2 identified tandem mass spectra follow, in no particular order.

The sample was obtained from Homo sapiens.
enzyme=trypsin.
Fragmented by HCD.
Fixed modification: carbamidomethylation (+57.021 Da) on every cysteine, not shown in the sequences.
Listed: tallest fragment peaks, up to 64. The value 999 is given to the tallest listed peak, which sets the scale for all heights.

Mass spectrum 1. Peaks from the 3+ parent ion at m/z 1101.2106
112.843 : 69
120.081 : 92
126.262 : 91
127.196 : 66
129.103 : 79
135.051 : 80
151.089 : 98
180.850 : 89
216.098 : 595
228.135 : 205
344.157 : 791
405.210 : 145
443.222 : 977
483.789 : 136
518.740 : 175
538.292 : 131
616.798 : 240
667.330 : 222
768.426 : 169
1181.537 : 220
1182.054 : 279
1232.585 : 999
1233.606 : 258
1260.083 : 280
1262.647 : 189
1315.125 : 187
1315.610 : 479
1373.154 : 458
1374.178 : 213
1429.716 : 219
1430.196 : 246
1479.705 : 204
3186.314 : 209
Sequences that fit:
1) SQQVIVQGVHELYDLEETPVSWKDDTER via the M+1 peak (confidence 0.90)
Calculated mass: 3299.5946 Da
Fragment annotation: 216.098: b(2) | 228.135: QV internal | 344.157: b(3) | 405.210: y(3) | 443.222: b(4) | 518.740: y(8)++ | 538.292: b(5)-H2O | 616.798: y(10)++ | 667.330: y(11)++ | 1181.537: y(19)++ | 1232.585: y(10) | 1315.125: y(22)-NH3++ | 1315.610: y(11)-H2O | 1373.154: y(23)++ | 1429.716: y(24)++

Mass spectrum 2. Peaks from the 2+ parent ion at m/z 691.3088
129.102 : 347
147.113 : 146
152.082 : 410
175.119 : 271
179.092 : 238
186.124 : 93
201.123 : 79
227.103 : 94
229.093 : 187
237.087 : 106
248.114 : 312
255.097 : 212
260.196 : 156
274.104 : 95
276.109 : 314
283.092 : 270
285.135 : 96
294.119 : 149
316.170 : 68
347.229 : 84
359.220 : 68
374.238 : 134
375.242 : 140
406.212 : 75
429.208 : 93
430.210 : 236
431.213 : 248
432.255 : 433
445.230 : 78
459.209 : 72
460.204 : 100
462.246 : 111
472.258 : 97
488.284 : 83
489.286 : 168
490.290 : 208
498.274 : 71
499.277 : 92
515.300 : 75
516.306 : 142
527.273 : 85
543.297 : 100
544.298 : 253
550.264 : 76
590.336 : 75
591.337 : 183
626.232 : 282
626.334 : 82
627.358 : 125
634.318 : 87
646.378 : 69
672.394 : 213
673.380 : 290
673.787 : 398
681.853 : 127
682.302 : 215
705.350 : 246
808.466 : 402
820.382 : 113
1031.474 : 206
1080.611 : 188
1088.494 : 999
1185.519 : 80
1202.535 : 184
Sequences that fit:
1) [Acetyl]-HNGPNDASDGTVR (confidence 0.99)
Calculated mass: 1380.6018 Da; Protein: Heterogeneous nuclear ribonucleoprotein H3 (HNRNPH3, P31942)
Fragment annotation: 152.082: a(1) | 175.119: y(1) | 274.104: DAS internal | 276.109: b(2)-H2O | 294.119: b(2) | 432.255: y(4) | 634.318: y(6) | 682.302: p-H2O++ | 705.350: y(7) | 820.382: y(8) | 1031.474: y(10) | 1088.494: y(11) | 1185.519: y(12)-NH3 | 1202.535: y(12)